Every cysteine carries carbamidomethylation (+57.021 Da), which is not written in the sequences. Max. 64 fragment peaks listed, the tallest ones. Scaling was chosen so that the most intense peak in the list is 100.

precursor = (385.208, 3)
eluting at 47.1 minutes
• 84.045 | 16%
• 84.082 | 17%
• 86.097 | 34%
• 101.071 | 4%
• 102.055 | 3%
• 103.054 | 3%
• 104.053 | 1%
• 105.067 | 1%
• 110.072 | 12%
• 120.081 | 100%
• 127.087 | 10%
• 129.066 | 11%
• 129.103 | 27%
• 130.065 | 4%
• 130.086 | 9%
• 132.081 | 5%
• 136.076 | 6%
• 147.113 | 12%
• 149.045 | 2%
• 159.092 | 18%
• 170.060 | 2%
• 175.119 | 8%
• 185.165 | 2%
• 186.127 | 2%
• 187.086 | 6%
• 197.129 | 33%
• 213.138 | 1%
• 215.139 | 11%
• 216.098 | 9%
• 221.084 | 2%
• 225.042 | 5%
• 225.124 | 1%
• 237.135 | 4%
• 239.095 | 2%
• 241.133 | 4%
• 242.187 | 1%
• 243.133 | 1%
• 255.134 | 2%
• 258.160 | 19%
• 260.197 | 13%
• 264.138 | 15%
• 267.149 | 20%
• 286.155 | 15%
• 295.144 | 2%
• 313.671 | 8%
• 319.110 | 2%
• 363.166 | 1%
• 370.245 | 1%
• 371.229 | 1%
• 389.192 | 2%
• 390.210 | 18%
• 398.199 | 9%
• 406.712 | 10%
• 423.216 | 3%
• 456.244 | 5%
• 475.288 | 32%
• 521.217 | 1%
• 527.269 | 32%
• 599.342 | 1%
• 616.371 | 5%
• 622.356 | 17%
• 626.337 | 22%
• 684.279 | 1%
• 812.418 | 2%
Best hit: EIVWVHSQR
Confidence in the match: 99%
Mods: none | Intensity explained: 39% | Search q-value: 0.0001 | Order not shown by the fragments: E1-I2, S7-Q8
Annotation: 84.05 E-H2O immonium, 86.10 L/I immonium, 101.07 Q immonium, 102.06 a1+, 110.07 H immonium, 159.09 W immonium, 175.12 y1+, 215.14 a2+, 225.12 b2-H2O+, 243.13 b2+, 255.13 y4-H2O++, 264.14 y4++, 286.16 y2-NH3+, 313.67 y5++, 390.21 y3+, 398.20 y6-NH3++, 406.71 y6++, 423.22 internal WVH, 456.24 y7++, 527.27 y4+, 626.34 y5+, 812.42 y6+

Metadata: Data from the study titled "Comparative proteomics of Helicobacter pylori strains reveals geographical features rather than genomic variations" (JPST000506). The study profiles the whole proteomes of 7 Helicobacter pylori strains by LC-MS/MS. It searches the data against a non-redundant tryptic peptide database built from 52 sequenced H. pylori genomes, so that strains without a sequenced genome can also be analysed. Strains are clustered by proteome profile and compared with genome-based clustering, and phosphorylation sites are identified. Experimental condition: organism: Helicobacter pylori. Protease: trypsin.